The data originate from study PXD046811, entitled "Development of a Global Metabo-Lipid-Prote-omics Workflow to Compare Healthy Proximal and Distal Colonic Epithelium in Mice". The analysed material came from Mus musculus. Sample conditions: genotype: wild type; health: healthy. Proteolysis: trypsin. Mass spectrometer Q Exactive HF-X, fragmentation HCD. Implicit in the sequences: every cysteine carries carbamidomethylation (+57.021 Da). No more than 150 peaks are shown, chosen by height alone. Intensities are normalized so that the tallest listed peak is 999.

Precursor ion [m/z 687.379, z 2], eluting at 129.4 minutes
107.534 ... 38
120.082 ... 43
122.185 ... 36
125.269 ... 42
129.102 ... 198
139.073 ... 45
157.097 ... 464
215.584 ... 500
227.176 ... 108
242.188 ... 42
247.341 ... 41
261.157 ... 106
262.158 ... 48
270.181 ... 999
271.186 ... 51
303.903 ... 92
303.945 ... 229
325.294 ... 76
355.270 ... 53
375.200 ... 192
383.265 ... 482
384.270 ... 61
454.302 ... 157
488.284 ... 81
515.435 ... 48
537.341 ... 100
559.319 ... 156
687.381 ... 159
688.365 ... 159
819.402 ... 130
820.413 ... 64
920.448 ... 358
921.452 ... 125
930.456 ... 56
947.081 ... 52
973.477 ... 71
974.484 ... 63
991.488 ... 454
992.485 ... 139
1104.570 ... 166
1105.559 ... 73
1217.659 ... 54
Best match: (carb)-LLLATMEALNGGK
Certainty: highly likely, 90%
Alternative assignments: n/a
Modifications: carbamylation on the N-terminus | Calculated monoisotopic mass: 1372.7384 Da | Bonds covered: 9 of 12 | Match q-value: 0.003 | Species: Mus musculus | Precursor neutral mass: 1372.743 Da
Fragment annotation: y3 at 261.157, y4 at 375.200, y5 at 488.284, y6 at 559.319, y8 at 819.402, y9 at 920.448, y10 at 991.488, y11 at 1104.570, y12 at 1217.659, b1 at 157.097, b2 at 270.181, b3 at 383.265, b4 at 454.302, y10-H2O at 973.477, b5-H2O at 537.341, a1 at 129.102, a2 at 242.188, a3 at 355.270, prec 2+ at 687.381, LL internal at 227.176, b2 M+1 at 271.186, b3 M+1 at 384.270, y9 M+1 at 921.452, y10-H2O M+1 at 974.484, y10 M+1 at 992.485